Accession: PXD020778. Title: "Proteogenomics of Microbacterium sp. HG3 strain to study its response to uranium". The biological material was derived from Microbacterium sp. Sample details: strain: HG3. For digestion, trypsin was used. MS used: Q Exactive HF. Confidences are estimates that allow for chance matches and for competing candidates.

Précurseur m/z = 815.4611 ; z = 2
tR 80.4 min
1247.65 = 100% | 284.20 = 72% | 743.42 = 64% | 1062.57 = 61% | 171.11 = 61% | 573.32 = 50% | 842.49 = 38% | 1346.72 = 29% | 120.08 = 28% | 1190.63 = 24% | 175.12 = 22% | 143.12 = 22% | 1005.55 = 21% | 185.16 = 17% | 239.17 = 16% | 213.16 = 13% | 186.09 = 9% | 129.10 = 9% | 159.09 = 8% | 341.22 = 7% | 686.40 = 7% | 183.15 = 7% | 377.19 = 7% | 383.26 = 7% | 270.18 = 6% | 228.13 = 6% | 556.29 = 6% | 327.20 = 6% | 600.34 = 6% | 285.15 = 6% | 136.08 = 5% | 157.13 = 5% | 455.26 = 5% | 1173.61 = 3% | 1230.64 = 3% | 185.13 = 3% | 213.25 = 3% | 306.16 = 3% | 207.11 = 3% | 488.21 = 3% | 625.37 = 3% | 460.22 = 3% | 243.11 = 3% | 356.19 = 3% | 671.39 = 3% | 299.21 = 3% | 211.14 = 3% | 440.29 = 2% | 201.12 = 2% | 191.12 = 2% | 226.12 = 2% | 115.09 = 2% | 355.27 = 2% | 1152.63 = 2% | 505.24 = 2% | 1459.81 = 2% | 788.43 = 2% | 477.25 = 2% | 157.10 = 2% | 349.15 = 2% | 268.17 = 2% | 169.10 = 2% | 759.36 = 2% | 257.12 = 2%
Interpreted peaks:
* 129.10 = int(VG-CO)
* 136.08 = Imm-Y
* 143.12 = a2
* 157.10 = int(VG)
* 171.11 = b2
* 175.12 = y1
* 183.15 = int(LP-CO)
* 185.16 = int(VI-CO)
* 186.09 = int(GQ)
* 211.14 = int(LP)
* 213.16 = int(VI)
* 243.11 = int(GQG)
* 268.17 = int(GLP)
* 270.18 = int(IVG)
* 284.20 = b3
* 285.15 = int(VGQ)
* 306.16 = y2
* 349.15 = int(QGY)
* 355.27 = a4
* 377.19 = y3
* 383.26 = b4
* 440.29 = b5
* 556.29 = y5-NH3
* 573.32 = y5
* 625.37 = b7
* 686.40 = y6
* 743.42 = y7
* 788.43 = b8
* 842.49 = y8
* 1005.55 = y9
* 1062.57 = y10
* 1173.61 = y11-NH3
* 1190.63 = y11
* 1247.65 = y12
* 1346.72 = y13
* 1459.81 = y14
Interpretation: AVIVGQGYVGLPVAMR
ID confidence: secure
PTMs: none
Calculated mass: 1628.9072 Da
Mass error: +0.3 ppm
Matched intensity: 84%
Cleavages seen: 13 of 15
Residues whose order the peaks leave open: A1-V2, P12-V13